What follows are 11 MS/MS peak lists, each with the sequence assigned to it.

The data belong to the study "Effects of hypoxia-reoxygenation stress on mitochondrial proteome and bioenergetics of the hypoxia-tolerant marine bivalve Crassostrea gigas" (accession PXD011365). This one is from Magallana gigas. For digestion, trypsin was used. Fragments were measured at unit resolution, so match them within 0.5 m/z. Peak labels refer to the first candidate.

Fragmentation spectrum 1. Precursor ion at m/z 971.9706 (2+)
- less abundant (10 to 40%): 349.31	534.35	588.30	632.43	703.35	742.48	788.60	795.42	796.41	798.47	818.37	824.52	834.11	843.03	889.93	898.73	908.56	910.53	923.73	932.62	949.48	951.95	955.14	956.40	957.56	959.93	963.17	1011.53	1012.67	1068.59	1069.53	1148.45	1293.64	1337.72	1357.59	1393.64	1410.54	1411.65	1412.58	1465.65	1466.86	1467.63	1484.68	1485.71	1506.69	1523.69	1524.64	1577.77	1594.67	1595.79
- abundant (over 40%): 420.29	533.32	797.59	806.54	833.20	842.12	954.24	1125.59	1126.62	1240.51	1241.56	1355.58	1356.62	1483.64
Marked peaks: 1355.58 y13 | 842.12 y16(2+) | 1125.59 y11 | 1356.62 y13 13C | 1483.64 y14 | 533.32 y5 | 1240.51 y12 | 420.29 y4 | 806.54 y15(2+) | 1126.62 y11 13C | 1241.56 y12 13C | 1068.59 y10 | 1484.68 y14 13C | 963.17 p-H2O(2+) | 1011.53 y9 | 818.37 b7 | 703.35 b6 | 795.42 y7 | 632.43 y6 | 1523.69 b14 | 1069.53 y10 13C | 534.35 y5 13C | 742.48 y14(2+) | 1594.67 b15 or y15-NH3 | 898.73 y17(2+) | 1524.64 b14 13C | 588.30 b5 | 910.53 y8 | 1410.54 b13 | 349.31 y3 | 1393.64 b13-NH3 | 1148.45 b11 | 1506.69 b14-NH3 | 1465.65 y14-H2O | 1012.67 y9 13C | 1577.77 b15-NH3 | 796.41 y7 13C
Best match: FLAQQDDGGTDYVIATTK
Confidence in the match: high
Share of listed intensity explained: 67%
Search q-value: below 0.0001
Species: Magallana gigas
Precursor neutral mass: 1941.927 Da

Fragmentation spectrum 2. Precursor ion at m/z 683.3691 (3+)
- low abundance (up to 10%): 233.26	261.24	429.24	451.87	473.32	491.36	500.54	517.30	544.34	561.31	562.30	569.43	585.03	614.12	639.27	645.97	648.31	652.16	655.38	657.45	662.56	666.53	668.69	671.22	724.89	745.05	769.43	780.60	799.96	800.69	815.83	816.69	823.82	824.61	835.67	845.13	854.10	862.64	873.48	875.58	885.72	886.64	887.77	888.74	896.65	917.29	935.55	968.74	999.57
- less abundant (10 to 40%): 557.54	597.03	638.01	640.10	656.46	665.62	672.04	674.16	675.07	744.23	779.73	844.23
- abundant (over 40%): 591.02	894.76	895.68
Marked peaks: 894.76 y16(2+) | 591.02 y16-H2O(3+) or y16-NH3(3+) | 744.23 y13(2+) | 779.73 y14(2+) | 844.23 y15(2+) | 597.03 y16(3+) | 557.54 y10(2+) | 500.54 y9(2+) | 614.12 y11(2+) | 261.24 b2 | 544.34 b5-H2O | 233.26 a2 | 999.57 y9 | 935.55 b8 | 473.32 b4-H2O | 562.30 b5
Best match: LFTEAIM(+15.99)INPHSALLYAK
Confidence in the match: high
Share of listed intensity explained: 50%
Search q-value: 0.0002
Precursor neutral mass: 2047.085 Da

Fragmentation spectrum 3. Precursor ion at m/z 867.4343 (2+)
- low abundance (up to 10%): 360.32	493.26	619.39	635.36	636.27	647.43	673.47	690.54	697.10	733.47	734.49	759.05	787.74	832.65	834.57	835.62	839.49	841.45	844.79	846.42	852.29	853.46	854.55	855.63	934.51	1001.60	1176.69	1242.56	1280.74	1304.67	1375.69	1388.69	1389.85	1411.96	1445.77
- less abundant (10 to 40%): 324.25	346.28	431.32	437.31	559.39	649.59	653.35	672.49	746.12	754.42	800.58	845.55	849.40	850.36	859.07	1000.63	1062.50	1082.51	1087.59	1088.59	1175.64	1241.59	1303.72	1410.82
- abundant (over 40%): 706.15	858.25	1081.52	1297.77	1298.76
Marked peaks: 1297.77 y12 | 1298.76 y12 13C | 706.15 y13(2+) | 858.25 p-H2O(2+) | 1087.59 y10 | 649.59 y12(2+) | 559.39 y5 | 431.32 y4 | 672.49 y6 | 800.58 y7 | 1000.63 y9 | 437.31 b3 | 1175.64 b10 | 324.25 b2 | 1410.82 y13 | 1303.72 b11 | 1088.59 y10 13C | 845.55 b7-H2O | 1062.50 b9 | 647.43 b5 | 1304.67 b11 13C | 734.49 b6 | 1411.96 y13 13C | 1176.69 b10 13C | 1001.60 y9 13C | 697.10 y13-H2O(2+) | 1280.74 y12-NH3 | 934.51 b8 | 619.39 a5 | 846.42 b7-H2O 13C | 673.47 y6 13C | 1445.77 b13 | 360.32 y3
Best match: YC(+57.02)LPLSEAQLQAANR
Confidence in the match: high
Share of listed intensity explained: 64%
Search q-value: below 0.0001
Precursor neutral mass: 1732.854 Da

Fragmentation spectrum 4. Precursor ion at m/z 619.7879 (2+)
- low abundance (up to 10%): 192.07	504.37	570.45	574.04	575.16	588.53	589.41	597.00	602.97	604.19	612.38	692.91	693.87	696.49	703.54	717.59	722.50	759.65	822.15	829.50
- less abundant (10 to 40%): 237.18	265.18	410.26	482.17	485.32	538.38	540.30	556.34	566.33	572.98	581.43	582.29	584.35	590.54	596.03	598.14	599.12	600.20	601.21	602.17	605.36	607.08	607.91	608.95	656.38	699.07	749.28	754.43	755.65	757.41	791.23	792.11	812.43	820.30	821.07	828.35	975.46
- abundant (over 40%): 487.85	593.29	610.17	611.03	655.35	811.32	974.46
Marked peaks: 611.03 p-H2O(2+) | 974.46 y8 | 655.35 y5 | 487.85 y8(2+) | 811.32 y7 | 975.46 y8 13C | 584.35 b5 | 812.43 y7 13C | 656.38 y5 13C | 754.43 y6 | 265.18 b2 | 566.33 b5-H2O | 540.30 y4 | 556.34 a5 | 410.26 b3-H2O | 538.38 y9(2+) | 237.18 a2 | 485.32 b4
Best match: YTYGVDTYTR
Confidence in the match: high
Share of listed intensity explained: 50%
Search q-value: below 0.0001
Precursor neutral mass: 1237.561 Da

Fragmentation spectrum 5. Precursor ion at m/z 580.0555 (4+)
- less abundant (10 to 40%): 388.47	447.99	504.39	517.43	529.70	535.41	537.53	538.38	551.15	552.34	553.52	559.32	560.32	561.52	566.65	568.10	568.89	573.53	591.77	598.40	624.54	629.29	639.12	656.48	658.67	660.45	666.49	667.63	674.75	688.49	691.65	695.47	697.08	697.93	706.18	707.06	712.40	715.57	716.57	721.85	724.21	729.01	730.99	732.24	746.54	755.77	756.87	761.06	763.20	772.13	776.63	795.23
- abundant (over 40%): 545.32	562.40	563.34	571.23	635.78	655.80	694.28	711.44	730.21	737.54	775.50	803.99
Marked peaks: 803.99 y14(2+) | 775.50 y7 | 711.44 b7 | 666.49 y12(2+) | 715.57 b13(2+) | 688.49 y6 | 598.40 b6 | 560.32 y5 | 772.13 b14(2+) | 776.63 y7 13C | 537.53 b10(2+)
Best match: ALDLNALFQSIDQISQQDVAK
Confidence in the match: fairly high
Share of listed intensity explained: 17%
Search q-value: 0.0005
Precursor neutral mass: 2316.193 Da

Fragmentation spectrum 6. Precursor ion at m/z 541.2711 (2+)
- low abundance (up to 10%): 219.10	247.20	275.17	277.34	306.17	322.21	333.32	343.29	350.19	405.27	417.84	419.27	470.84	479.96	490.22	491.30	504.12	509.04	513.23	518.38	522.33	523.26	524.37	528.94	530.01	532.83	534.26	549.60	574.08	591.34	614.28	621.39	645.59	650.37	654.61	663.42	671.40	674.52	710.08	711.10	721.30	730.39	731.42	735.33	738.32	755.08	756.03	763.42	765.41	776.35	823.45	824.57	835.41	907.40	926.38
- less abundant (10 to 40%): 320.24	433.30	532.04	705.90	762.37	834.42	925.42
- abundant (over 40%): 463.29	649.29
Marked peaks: 463.29 y7(2+) | 649.29 y5 | 925.42 y7 | 762.37 y6 | 532.04 p-H2O(2+) | 320.24 b3 | 433.30 b4 | 907.40 b8 | 534.26 y4 | 306.17 y2 | 405.27 a4 | 776.35 b7 | 926.38 y7 13C | 650.37 y5 13C | 763.42 y6 13C | 419.27 y3 | 663.42 b6
Best match: GVYIDDLMR
Confidence in the match: high
Share of listed intensity explained: 63%
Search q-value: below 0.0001
Precursor neutral mass: 1080.528 Da

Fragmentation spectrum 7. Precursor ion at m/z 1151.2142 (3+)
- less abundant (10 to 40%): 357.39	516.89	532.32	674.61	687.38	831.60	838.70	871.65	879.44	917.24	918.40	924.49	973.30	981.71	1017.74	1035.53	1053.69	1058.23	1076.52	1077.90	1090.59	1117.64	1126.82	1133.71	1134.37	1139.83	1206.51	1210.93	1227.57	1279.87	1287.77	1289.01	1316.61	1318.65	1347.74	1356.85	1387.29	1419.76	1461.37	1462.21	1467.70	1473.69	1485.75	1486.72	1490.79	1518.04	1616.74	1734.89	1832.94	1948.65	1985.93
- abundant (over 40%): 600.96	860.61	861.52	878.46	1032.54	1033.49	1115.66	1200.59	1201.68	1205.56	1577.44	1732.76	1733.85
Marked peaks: 860.61 y16(2+) | 1200.59 y11 | 1032.54 y9 | 1201.68 y11 13C | 1033.49 y9 13C | 878.46 y7 or b9 | 600.96 y11(2+) | 1732.76 b17 | 516.89 y9(2+) | 1117.64 b22-H2O(2+) | 1126.82 b22(2+) | 1210.93 b24(2+) | 917.24 y17(2+) | 1490.79 b15 | 1832.94 y17 | 1316.61 y25(2+) | 1473.69 b15-NH3 | 1347.74 y12 | 674.61 y12(2+) | 981.71 y18(2+) | 1287.77 y24(2+) or b26(2+) | 1017.74 b20(2+)
Best match: NNAPPPETGFGGYTSEIPFGAFPAPGPYDSQLR
Confidence in the match: fairly high
Share of listed intensity explained: 42%
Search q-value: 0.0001
Precursor neutral mass: 3450.621 Da

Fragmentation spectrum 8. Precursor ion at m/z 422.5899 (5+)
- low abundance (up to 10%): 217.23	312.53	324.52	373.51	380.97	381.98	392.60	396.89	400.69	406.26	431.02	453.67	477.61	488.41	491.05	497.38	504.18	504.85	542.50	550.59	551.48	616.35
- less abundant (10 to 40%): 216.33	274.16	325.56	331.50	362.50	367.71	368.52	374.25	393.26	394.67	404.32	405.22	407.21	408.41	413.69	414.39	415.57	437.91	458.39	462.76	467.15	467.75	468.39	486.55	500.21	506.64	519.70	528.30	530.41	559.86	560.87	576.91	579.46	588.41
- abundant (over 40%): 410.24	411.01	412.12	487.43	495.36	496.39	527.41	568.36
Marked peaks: 496.39 y9(2+) | 495.36 b8(2+) | 410.24 y7(2+) | 467.75 y8(2+) | 559.86 b9(2+) | 588.41 b10(2+) | 405.22 b3
Best match: LMC(+57.02)DKPEDEGDGDTDKKR
Confidence in the match: high
Share of listed intensity explained: 23%
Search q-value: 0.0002
Species: Magallana gigas
Precursor neutral mass: 2107.913 Da

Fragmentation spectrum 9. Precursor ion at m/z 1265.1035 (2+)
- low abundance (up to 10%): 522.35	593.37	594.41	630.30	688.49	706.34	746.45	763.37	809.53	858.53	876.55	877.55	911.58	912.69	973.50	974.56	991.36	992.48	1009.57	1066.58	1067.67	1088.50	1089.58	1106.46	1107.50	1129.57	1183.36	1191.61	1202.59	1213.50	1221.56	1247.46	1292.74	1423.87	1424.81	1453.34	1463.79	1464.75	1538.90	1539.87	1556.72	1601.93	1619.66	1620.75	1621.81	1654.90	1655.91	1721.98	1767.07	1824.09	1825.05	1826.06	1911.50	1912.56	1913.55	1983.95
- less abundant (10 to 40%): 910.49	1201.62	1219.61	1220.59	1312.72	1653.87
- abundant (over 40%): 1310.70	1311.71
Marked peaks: 1310.70 y12 | 1311.71 y12 13C | 1219.61 b12 | 1220.59 b12 13C | 1653.87 y15 | 910.49 y8 | 1201.62 b12-H2O | 1654.90 y15 13C | 1202.59 b12-H2O 13C | 1066.58 y10 | 911.58 y8 13C | 876.55 b9 | 1619.66 b16 | 1106.46 b11 | 1423.87 y13 | 1620.75 b16 13C | 1824.09 y17 | 809.53 y7 | 1088.50 b11-H2O | 1424.81 y13 13C | 1463.79 b14 | 1067.67 y10 13C | 1825.05 y17 13C | 1191.61 a12 | 706.34 b7 | 877.55 b9 13C | 1538.90 y14 | 1107.50 b11 13C | 858.53 b9-H2O | 1767.07 y16 | 522.35 y4 | 1464.75 b14 13C | 593.37 y5 | 1009.57 y9 | 1089.58 b11-H2O 13C
Best match: AFEEAASGIDDIPFGVTSEADLFK
Confidence in the match: high
Share of listed intensity explained: 85%
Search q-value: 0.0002
Precursor neutral mass: 2528.192 Da

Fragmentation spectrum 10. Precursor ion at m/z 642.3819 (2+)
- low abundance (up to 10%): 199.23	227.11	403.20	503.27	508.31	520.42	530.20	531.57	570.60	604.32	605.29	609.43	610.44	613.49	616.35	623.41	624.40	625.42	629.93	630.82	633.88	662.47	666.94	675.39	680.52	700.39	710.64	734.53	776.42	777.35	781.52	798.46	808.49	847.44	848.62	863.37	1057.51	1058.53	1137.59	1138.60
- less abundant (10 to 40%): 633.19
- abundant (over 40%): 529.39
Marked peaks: 529.39 y10(2+) | 633.19 p-H2O(2+) | 1057.51 y10 | 520.42 y10-H2O(2+) | 776.42 y7 | 604.32 y5 | 1058.53 y10 13C | 847.44 y8 | 508.31 b5 | 503.27 y4 | 680.52 b7 | 781.52 b8 | 609.43 b6 | 777.35 y7 13C | 605.29 y5 13C | 848.62 y8 13C
Best match: ILPLATATEQVK
Confidence in the match: high
Share of listed intensity explained: 77%
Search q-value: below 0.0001
Species: Magallana gigas
Precursor neutral mass: 1282.749 Da

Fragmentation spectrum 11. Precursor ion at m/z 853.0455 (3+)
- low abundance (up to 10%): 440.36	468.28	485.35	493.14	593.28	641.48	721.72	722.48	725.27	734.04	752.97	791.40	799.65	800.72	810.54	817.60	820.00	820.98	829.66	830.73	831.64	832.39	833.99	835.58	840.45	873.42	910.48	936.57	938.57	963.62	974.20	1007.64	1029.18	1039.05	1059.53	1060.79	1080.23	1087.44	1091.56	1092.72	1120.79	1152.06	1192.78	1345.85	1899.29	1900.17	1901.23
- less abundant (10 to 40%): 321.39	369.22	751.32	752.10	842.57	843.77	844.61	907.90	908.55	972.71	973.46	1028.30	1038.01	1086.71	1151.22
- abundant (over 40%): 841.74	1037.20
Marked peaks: 1037.20 y18(2+) or b18(2+) | 841.74 y15-H2O(2+) or y15-NH3(2+) | 972.71 y17(2+) | 1151.22 y20(2+) | 1086.71 y19(2+) | 907.90 y16(2+) | 321.39 y6(2+) | 369.22 b3-NH3 | 468.28 y4-NH3 or b4-NH3 | 840.45 b7-H2O | 963.62 y17-H2O(2+) | 641.48 y6 | 1087.44 a9 | 721.72 y13(2+) | 725.27 b6-H2O | 810.54 y21(3+)
Best match: QQEVEEDQEEEAEEVDGVPGRR
Confidence in the match: fairly high
Share of listed intensity explained: 48%
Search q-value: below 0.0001
Precursor neutral mass: 2556.115 Da